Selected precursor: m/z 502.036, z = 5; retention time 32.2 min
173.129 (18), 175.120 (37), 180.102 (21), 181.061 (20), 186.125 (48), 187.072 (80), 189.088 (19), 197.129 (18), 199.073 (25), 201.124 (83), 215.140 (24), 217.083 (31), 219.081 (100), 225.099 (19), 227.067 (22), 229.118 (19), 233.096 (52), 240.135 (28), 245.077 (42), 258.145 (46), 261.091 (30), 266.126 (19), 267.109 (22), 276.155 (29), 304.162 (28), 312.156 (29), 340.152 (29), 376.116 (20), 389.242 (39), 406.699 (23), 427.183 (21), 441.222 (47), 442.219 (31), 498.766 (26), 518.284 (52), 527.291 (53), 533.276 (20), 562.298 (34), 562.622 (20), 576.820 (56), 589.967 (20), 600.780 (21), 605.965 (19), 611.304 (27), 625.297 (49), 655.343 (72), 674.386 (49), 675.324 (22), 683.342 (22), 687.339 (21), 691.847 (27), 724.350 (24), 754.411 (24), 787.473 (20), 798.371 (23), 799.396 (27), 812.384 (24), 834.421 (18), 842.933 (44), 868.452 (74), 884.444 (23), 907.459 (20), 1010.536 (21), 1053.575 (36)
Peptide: ADMEDLM[Oxidation]SSKDDVGKNVHELEK
Confidence: moderate
Other possibilities: ADM[Oxidation]EDLMSSKDDVGKNVHELEK (very low)
From protein: Myosin-10 (MYH10, P35580)
Protein positions: 1511-1532
Protein's organism: Homo sapiens
Measured neutral mass: 2505.144 Da
Peak annotations under the best match: 276.155: y2, 389.242: y3, 518.284: y4, 655.343: y5, 754.411: y6, 868.452: y7, 1053.575: y9, 527.291: y9²⁺, 576.820: y10²⁺, 691.847: y12²⁺, 533.276: y14³⁺, 842.933: y15²⁺, 562.298: y15³⁺, 611.304: y16³⁺, 687.339: y18³⁺, 812.384: y21³⁺, 187.072: b2, 258.145: y2-H2O, 683.342: y12-NH3²⁺, 834.421: y15-NH3²⁺, 376.116: internal-DME

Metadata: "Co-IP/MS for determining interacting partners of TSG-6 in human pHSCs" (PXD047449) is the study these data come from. The analysed material came from Homo sapiens. Sample conditions: material: primary hepatic stellate cells; treatment: recombinant His-tagged TSG-6; time: 2 h; extract: anti-His tag co-immunoprecipitation. The digesting enzyme was trypsin. Fragmentation by HCD; spectra measured on Orbitrap Fusion.